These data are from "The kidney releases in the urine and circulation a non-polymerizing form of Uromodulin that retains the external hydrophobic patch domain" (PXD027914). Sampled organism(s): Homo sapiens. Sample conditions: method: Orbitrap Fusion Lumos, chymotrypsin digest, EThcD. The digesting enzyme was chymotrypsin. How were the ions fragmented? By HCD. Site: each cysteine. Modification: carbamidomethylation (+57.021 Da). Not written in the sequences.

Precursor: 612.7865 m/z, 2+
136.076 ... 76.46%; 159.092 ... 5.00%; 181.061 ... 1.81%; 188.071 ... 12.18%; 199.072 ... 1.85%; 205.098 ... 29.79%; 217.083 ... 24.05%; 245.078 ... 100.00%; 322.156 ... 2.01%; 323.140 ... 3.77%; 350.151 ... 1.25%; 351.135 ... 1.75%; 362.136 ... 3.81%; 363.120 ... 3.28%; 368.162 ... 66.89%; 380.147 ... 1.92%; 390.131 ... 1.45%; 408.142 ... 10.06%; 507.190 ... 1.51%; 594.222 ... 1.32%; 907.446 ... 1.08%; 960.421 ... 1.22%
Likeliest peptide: TSEWQRGDVF (45%)
Measured neutral mass: 1223.558 Da
What each peak is:
* 907.446 = y7
* 960.421 = b8
* 159.092 = imm. W